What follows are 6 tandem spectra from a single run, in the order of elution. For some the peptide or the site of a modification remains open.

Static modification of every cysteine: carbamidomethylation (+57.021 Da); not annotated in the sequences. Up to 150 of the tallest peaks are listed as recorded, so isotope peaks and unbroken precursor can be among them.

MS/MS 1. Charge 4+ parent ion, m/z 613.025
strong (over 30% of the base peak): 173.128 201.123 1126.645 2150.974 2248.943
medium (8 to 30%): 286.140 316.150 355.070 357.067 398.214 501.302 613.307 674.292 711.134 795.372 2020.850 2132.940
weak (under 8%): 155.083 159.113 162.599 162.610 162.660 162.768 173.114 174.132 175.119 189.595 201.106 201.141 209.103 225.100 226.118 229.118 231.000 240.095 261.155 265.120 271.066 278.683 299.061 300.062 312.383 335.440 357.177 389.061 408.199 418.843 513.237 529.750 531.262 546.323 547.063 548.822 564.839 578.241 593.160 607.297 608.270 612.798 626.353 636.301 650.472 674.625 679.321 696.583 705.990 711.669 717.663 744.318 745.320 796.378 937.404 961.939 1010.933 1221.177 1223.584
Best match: TVDLGAAAHYTGDKSS(+79.97)PNADHNK
Conf.: 65%
Next best: TVDLGAAAHYTGDKS(+79.97)SPNADHNK (prob. 15%); TVDLGAAAHYT(+79.97)GDKSSPNADHNK (prob. 5%)
Positional isomers that this scan does not fully resolve.
Source protein: Clathrin interactor 1-like (LOC113063888, A0A6P6M1V7)
Identified fragments (first sequence): 173.128: a2; 174.132: a2 M+1; 201.123: b2; 209.103: internal AH; 229.118: internal DL; 261.155: y2; 265.120: internal YT; 286.140: internal DLG; 316.150: b3; 357.177: internal DLGA; 398.214: y3; 513.237: y4; 674.292: y19+++; 674.625: y19+++ M+1; 795.372: y7; 796.378: y7 M+1; 961.939: y19-H3PO4++; 1010.933: y19++; 2020.850: y19; 2150.974: y21-H3PO4; 2248.943: y21

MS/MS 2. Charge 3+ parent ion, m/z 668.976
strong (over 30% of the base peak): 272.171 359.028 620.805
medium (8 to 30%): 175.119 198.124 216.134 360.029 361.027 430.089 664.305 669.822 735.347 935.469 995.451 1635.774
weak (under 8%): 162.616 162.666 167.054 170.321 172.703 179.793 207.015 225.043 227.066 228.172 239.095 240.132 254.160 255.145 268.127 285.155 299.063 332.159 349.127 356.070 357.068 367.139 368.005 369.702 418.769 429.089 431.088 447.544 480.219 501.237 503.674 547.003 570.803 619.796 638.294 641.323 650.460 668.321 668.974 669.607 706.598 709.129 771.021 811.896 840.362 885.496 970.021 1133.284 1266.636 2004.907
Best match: SKS(+79.97)PTSAPYAPSLHNDPR
Conf.: 80%
Next best: S(+79.97)KSPTSAPYAPSLHNDPR (prob. 10%)
Positional isomers that this scan does not fully resolve.
Source protein: Syntaxin-binding protein 5-like (stxbp5l, A0A6P6KNJ3)
Identified fragments (first sequence): 175.119: y1; 198.124: b2-H2O; 216.134: b2; 254.160: y2-H2O; 255.145: y2-NH3; 272.171: y2; 285.155: b3-H3PO4; 332.159: internal APY; 480.219: internal LHND; 501.237: y4; 638.294: y5; 641.323: b7-H3PO4; 664.305: internal PSLHND; 668.974: precursor+++; 811.896: y15++; 935.469: y8; 1266.636: y11; 1635.774: b16-H3PO4; 2004.907: precursor

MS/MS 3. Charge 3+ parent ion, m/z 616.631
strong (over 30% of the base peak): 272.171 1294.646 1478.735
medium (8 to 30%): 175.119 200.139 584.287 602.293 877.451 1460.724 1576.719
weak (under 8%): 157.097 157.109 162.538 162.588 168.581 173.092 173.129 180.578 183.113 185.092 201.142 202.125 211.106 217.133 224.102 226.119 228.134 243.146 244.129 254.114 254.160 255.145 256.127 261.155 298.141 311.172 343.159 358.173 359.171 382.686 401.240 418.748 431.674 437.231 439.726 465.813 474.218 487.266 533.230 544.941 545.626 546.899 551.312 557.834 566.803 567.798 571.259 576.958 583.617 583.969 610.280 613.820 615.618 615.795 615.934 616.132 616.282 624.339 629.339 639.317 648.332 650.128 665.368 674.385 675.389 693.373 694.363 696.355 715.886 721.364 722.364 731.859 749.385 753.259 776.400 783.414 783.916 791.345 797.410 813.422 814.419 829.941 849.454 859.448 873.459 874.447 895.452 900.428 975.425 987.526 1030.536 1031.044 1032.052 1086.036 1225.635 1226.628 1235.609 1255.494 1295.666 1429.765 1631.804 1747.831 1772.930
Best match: SPS(+79.97)AERGPIPFNKDPR
Conf.: 95%
Source protein: RNA binding motif protein 12Bb (rbm12bb, A0A6P6R3P0)
Identified fragments: 157.097: a2; 157.109: y1-H2O; 175.119: y1; 185.092: b2; 243.146: internal NK; 244.129: internal KD; 254.114: b3-H3PO4; 254.160: y2-H2O; 255.145: y2-NH3; 272.171: y2; 358.173: internal NKD; 359.171: internal PFN; 382.686: b8-H3PO4++; 431.674: b8++; 437.231: y7++; 487.266: internal PFNK; 583.969: precursor-H3PO4+++; 602.293: internal PFNKD; 610.280: b11++; 629.339: y5; 776.400: y6; 783.414: y14-H3PO4++; 873.459: y7; 877.451: b9-H3PO4; 975.425: b9; 1235.609: b12-H3PO4; 1478.735: b14-H3PO4; 1576.719: b14

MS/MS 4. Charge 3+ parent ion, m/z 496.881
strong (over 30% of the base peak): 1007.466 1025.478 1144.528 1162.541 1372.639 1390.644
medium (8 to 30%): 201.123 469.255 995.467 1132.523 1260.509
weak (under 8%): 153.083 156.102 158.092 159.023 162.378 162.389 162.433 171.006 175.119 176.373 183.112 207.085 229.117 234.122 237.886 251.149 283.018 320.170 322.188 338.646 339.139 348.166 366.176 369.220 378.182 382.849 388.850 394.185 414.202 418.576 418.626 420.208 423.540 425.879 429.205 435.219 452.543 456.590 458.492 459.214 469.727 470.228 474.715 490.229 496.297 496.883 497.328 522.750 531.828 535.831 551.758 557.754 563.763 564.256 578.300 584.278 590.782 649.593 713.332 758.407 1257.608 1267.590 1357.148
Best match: DLHSS(+79.97)REDFFR
Conf.: 95%
Identified fragments: 153.083: y2-NH3++; 158.092: y1-NH3; 175.119: y1; 201.123: a2; 229.117: b2; 251.149: internal LH; 322.188: y2; 348.166: b3-H2O; 366.176: b3; 435.219: y6++; 469.255: y3; 469.727: y7-H3PO4++; 496.883: precursor+++; 584.278: y4; 713.332: y5; 1025.478: y8-H3PO4; 1162.541: y9-H3PO4; 1260.509: y9

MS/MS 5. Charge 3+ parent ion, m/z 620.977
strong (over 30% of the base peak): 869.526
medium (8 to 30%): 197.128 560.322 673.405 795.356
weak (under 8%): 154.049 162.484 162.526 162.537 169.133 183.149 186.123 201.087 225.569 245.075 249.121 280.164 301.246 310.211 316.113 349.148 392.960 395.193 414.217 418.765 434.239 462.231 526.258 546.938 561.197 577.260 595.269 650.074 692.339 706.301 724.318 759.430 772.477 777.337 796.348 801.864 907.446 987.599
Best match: EAS(+79.97)PIDEAVPVLPMGKK
Conf.: 90%
Source protein: Microtubule-associated protein 1B-like (LOC113049537, A0A6P6K7B5)
Identified fragments: 169.133: internal VP-CO; 186.123: internal GK; 197.128: internal VP; 201.087: b2; 245.075: internal DE; 310.211: internal PVL; 316.113: internal DEA; 414.217: internal PMGK; 560.322: y5; 595.269: b6-H3PO4; 673.405: y6; 724.318: b7-H3PO4; 772.477: y7; 795.356: b8-H3PO4; 869.526: y8

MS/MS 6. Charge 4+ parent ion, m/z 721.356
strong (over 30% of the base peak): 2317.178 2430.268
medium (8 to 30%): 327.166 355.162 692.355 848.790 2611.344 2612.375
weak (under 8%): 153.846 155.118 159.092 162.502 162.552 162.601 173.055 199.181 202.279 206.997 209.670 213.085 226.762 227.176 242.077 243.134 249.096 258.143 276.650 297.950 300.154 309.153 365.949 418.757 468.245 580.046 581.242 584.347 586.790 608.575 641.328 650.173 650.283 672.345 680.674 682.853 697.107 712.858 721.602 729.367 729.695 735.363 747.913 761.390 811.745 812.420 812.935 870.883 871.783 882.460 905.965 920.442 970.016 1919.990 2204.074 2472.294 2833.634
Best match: GDS(+79.97)LILEHQWELEKLEQLHEVEK
Conf.: 90%
Identified fragments: 159.092: imm. W; 173.055: b2; 199.181: internal LI-CO; 227.176: internal LI; 242.077: b3-H3PO4; 243.134: internal LE; 258.143: y2-H2O; 355.162: b4-H3PO4; 468.245: b5-H3PO4; 581.242: internal EHQW; 641.328: y5; 682.853: y11-NH3++; 692.355: y16+++; 735.363: y17+++; 747.913: y12++; 812.420: y13++; 882.460: y7; 1919.990: y15-H2O; 2204.074: y17; 2317.178: y18; 2430.268: y19; 2612.375: y21-H3PO4

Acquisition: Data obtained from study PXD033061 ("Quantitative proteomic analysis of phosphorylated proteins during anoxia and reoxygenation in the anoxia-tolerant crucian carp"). The biological source of the sample is Carassius carassius. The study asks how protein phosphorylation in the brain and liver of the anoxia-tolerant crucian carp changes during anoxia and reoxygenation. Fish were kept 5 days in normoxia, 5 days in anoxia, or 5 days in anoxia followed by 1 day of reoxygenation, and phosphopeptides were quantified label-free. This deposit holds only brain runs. Sample details: material: brain; extract: phosphopeptides (TiO2 enrichment). Enzyme: trypsin. MS used: Q Exactive.